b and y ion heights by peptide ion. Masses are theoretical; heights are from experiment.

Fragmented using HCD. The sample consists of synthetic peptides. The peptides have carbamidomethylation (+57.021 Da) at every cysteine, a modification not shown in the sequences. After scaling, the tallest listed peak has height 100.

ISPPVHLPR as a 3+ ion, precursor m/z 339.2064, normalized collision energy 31
175.119 21 y1
201.123 12 b2
261.661 42 y4²⁺
272.172 23 y2
311.195 6 y5²⁺
316.182 6 b6²⁺
359.722 46 y6²⁺
385.256 20 y3
408.248 55 y7²⁺
451.764 3 y8²⁺
522.315 44 y4
621.383 21 y5
631.356 2 b6
718.436 100 y6

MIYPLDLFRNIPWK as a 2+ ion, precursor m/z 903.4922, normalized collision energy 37
147.113 20 y1
245.132 100 b2
333.192 38 y2
408.195 10 b3
430.245 81 y3
505.248 2 b4
537.316 3 y8²⁺
543.329 3 y4
594.830 2 y9²⁺
657.372 5 y5
699.898 28 y11²⁺
781.430 9 y12²⁺
813.473 12 y6
960.541 17 y7
1073.625 45 y8
1149.613 5 b9
1188.652 30 y9
1263.655 19 b10
1301.736 23 y10
1376.740 8 b11
1398.789 95 y11
1561.853 14 y12
1674.937 2 y13

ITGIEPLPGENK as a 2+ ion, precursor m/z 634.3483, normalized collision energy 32
147.113 2 y1
215.139 29 b2
261.156 9 y2
272.160 23 b3
377.708 4 y7²⁺
385.245 5 b4
390.198 2 y3
447.220 4 y4
514.287 4 b5
544.273 100 y5
611.340 2 b6
657.357 5 y6
754.409 59 y7
883.452 17 y8
996.536 2 y9
1053.557 19 y10
1154.605 6 y11

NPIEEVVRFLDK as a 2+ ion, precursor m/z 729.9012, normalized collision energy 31
147.113 20 y1
212.103 22 b2
262.140 33 y2
325.187 51 b3
375.224 7 y3
454.230 17 b4
503.290 3 y8²⁺
522.292 12 y4
542.793 10 b9²⁺
567.811 7 y9²⁺
583.272 16 b5
624.353 27 y10²⁺
656.848 10 b11²⁺
672.880 84 y11²⁺
678.393 25 y5
682.341 10 b6
777.462 27 y6
781.409 3 b7
876.530 28 y7
937.510 12 b8
1005.573 47 y8
1084.579 8 b9
1134.615 100 y9
1197.663 18 b10
1247.699 29 y10
1312.690 20 b11